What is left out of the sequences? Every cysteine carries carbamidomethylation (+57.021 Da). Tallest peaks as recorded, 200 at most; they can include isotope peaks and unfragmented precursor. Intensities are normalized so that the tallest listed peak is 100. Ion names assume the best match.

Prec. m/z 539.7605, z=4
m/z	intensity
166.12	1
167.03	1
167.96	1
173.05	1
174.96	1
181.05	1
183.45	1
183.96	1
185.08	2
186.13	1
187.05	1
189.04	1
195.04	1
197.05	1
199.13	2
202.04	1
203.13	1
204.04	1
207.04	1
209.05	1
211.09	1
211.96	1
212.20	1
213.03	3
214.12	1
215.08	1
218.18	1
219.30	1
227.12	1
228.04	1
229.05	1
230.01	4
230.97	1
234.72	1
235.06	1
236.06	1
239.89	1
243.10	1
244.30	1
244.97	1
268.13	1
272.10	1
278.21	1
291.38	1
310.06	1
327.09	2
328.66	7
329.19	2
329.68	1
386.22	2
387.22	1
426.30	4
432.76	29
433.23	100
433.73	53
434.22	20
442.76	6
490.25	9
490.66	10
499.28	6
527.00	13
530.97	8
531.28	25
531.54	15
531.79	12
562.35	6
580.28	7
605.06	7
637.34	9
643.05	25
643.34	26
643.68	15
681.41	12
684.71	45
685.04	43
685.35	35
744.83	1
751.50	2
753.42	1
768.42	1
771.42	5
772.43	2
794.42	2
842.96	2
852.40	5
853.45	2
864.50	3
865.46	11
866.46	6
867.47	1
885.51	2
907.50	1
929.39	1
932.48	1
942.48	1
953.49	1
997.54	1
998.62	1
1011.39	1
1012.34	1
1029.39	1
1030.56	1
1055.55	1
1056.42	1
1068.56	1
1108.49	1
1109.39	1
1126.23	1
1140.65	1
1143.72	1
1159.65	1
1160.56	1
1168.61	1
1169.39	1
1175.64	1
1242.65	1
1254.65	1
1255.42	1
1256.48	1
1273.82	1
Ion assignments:
y4: 426.30
y6^2+ +TE: 328.66
y7 +D: 771.42
y7^2+: 386.22
y8^2+ +L: 442.76
y9^2+ +L: 499.28
y15^3+: 562.35
y17^3+ +NQ: 643.34
y18^3+ +D: 681.41
b2 +ND: 230.01
b10^2+: 580.28
b2-17: 213.03
a5: 531.28
y9-18^2+ or y13^3+: 490.25
b12-18^2+ or b12-17^2+: 684.71
y7 iso1: 772.43
Putative peptide: NDNQSESRDLLLDTEAHAK - 99%
Mods: none | Formula: C87H142N28O36 | Precursor mass error: -0.6 ppm | Backbone bonds with an ion: 8 of 18 | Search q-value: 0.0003

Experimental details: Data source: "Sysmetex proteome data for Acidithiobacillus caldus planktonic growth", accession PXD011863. The specimen is from Acidithiobacillus caldus. The digesting enzyme was trypsin. The instrument used was LTQ Orbitrap Elite. Fragment masses are of low resolution, good to about 0.5 m/z.